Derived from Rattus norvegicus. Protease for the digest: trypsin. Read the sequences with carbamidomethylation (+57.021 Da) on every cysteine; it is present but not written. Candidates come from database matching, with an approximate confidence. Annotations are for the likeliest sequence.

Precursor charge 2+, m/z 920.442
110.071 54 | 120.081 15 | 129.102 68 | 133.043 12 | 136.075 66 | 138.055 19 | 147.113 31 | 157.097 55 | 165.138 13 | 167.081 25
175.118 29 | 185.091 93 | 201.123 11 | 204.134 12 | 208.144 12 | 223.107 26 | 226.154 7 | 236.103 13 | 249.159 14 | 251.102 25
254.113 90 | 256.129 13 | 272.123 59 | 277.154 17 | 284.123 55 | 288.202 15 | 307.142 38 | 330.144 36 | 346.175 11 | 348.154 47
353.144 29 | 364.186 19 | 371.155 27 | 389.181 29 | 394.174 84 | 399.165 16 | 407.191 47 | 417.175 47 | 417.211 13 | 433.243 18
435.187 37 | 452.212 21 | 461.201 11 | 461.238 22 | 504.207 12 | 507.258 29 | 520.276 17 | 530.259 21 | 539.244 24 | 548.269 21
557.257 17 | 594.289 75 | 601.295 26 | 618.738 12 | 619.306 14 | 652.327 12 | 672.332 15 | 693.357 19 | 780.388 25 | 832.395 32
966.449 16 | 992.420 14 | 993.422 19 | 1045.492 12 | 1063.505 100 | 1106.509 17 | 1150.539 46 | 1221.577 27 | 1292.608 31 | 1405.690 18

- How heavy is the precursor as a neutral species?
  1838.869 Da, i.e. (m/z − 1.00728) × 2.

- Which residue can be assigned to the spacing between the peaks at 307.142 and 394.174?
  The separation is 87.032, consistent with serine (S) at residue mass 87.032.

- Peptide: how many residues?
  18 residues long.

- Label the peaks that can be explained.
  y1 147.113
y2 307.142
y3 394.174
y4 507.258
y5 594.289
y6 693.357
y7 780.388
y9 966.449
y10 1063.505
y11 1150.539
y12 1221.577
y13 1292.608
y14 1405.690
b2 185.091
b3 272.123
b4 435.187
b5 548.269
b6 619.306
y1-H2O 129.102
y10-H2O 1045.492
b2-H2O 167.081
b3-H2O 254.113
b4-H2O 417.175
b5-H2O 530.259
b6-H2O 601.295
b7-H2O 672.332
a2 157.097
a4 407.191
a5 520.276
internal SI 201.123
internal SY-CO 223.107
internal YL-CO 249.159
internal SY 251.102
internal ASP 256.129
internal YL 277.154
internal PGE 284.123
internal PSY-H2O 330.144
internal SYL-H2O 346.175
internal PSY 348.154
internal SYL 364.186
internal SPGE 371.155
internal PSYL 461.238
internal PGESVS 557.257
Imm-C(cam) 133.043
Imm-Y 136.075

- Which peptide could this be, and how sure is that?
  SPSYLAASPGESVSISCK
Certainty: 99%
Other candidates: n/a

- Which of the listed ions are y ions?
  y1, y2, y3, y4, y5, y6, y7, y9, y10, y11, y12, y13 and y14.

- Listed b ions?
  b2, b3, b4, b5 and b6.

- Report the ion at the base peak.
  At m/z 1063.505 the ion is y10, which denotes the last 10 residues (PGESVSISCK), charge 1+.

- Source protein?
  Ig kappa chain V region S211 (P01681), residues 7 to 24 (shared; other genes: 3).